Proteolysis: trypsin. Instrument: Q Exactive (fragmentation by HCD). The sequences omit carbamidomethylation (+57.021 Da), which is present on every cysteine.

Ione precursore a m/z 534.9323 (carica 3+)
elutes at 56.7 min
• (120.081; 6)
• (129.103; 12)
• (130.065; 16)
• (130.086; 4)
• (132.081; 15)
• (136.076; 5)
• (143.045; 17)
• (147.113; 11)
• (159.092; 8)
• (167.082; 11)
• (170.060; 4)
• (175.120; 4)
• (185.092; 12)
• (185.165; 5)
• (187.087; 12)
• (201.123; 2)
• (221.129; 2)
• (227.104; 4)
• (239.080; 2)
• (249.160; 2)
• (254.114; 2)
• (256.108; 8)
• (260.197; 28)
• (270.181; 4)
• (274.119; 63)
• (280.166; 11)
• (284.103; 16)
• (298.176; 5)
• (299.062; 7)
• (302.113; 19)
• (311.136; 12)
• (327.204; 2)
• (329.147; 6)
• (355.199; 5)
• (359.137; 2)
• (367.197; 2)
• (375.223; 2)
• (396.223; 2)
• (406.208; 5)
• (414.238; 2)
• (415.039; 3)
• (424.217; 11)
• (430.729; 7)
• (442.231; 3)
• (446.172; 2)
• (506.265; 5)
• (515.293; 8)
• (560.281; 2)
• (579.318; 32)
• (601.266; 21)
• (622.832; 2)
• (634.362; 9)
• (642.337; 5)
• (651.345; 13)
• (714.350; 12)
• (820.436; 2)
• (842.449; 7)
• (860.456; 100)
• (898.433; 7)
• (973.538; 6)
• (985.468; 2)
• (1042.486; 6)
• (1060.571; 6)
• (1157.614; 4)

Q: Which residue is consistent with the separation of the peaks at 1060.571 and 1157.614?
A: For a gap of 97.043, the match is proline (P), with residue mass 97.053.

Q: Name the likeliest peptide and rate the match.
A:
* DWGSPSIPEKMDLK, probability 0.99

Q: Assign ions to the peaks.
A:
y1-H2O 129.10
y1-NH3 130.09
y1 147.11
Imm-W 159.09
internal SP-H2O 167.08
internal SP 185.09
internal SI 201.12
internal PE 227.10
y2 260.20
a2 274.12
internal PSI-H2O 280.17
b2-H2O 284.10
internal PSI 298.18
b2 302.11
internal GSPS 329.15
internal PEK 355.20
b3 359.14
y3 375.22
y7++ 430.73
b4 446.17
y4 506.27
y10++ 579.32
internal PEKMD 601.27
y11++ 622.83
y5 634.36
y12-H2O++ 642.34
y12++ 651.35
internal PEKMDL 714.35
y7-H2O 842.45
y7 860.46
y8 973.54
y9 1060.57
y10 1157.61

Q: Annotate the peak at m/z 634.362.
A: You are looking at y5 at m/z 634.362, which corresponds to the last 5 residues (KMDLK), charge 1+.

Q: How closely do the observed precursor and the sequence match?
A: Error -0.5 ppm vs. calculated m/z 534.9326.